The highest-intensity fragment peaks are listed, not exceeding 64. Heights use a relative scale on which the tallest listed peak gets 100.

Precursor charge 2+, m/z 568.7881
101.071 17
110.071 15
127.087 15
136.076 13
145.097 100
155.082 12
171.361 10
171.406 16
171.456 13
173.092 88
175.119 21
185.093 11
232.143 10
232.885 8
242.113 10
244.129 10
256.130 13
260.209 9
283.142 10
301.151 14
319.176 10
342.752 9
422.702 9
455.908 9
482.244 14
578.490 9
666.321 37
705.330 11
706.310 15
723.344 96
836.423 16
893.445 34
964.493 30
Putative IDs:
  TAAGLGPSYSGR - 99%
Chemical formula: C48H77N15O17
Mass error: -0.5 ppm
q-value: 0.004
Source protein: Adenylyltransferase and sulfurtransferase MOCS3 (MOCS3, A0A8C2NR00)
Position in protein: 273-284
Taxon: Capra hircus
Neutral mass: 1135.562 Da
Annotated peaks: 175.119 [y1], 232.143 [y2], 319.176 [y3], 482.244 [y4], 666.321 [y6], 723.344 [y7], 836.423 [y8], 893.445 [y9], 964.493 [y10], 173.092 [b2], 244.129 [b3], 301.151 [b4], 705.330 [y7-18], 706.310 [y7-17], 155.082 [b2-18], 283.142 [b4-18], 145.097 [a2], 185.093 [internal-PS], 242.113 [internal-GPS], 136.076 [imm(Y)]

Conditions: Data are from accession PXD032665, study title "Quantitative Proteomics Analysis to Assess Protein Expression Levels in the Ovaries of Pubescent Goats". The specimen is from Capra hircus. Experimental condition: strain: Anhui white goat; material: ovary; itraq mix: prepubertal and pubertal ovaries. Proteins were subjected to digestion with trypsin. For these measurements the instrument was Q Exactive HF.